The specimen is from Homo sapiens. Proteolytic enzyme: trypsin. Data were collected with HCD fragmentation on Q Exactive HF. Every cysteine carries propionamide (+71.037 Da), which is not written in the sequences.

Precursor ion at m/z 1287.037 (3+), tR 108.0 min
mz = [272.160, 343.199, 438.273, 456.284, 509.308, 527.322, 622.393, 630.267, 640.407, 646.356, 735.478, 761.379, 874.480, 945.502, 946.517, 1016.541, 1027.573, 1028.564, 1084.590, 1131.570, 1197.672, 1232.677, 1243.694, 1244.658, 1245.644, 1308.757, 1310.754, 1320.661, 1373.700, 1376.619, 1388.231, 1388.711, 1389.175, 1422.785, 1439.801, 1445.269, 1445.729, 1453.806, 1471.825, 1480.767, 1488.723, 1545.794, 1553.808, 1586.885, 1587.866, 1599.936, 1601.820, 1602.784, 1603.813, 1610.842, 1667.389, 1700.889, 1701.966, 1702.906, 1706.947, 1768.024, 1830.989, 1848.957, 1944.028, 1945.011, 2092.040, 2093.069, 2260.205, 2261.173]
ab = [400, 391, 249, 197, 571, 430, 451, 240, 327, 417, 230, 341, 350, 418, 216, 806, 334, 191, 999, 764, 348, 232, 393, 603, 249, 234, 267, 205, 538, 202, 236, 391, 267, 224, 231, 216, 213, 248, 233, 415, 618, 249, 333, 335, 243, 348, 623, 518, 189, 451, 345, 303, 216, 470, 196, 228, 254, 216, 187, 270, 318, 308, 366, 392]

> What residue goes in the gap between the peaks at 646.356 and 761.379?
With a residue mass of 115.027, aspartate (D) matches the gap of 115.023.

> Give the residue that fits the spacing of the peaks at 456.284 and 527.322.
Between the peaks lies a gap of 71.038, matching alanine (A), for which the residue mass is 71.037.

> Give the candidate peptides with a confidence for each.
TVAALALLFAIHSYKPAPFFVLDEIDAALDNTNIGK
Probability correct: 99%

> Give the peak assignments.
m/z 272.160: b3
m/z 343.199: b4
m/z 438.273: b5-H2O
m/z 456.284: b5
m/z 509.308: b6-H2O
m/z 527.322: b6
m/z 622.393: b7-H2O
m/z 640.407: b7
m/z 646.356: y6
m/z 735.478: b8-H2O
m/z 761.379: y7
m/z 874.480: y8
m/z 945.502: y9
m/z 1016.541: y10
m/z 1131.570: y11
m/z 1243.694: b23²⁺
m/z 1244.658: y12
m/z 1308.757: b13
m/z 1373.700: y13
m/z 1471.825: b14
m/z 1488.723: y14
m/z 1553.808: y28²⁺
m/z 1599.936: b15
m/z 1601.820: y15
m/z 1700.889: y16
m/z 1768.024: b17

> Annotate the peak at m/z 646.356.
At m/z 646.356: y6, corresponding to the last 6 residues (NTNIGK), charge 1+.

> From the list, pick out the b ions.
b3, b4, b5, b6, b7, b13, b14, b15, b17 and b23.

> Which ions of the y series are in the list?
y6, y7, y8, y9, y10, y11, y12, y13, y14, y15, y16 and y28.

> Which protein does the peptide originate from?
Structural maintenance of chromosomes protein 1A (SMC1A, Q14683), residues 1134 to 1169.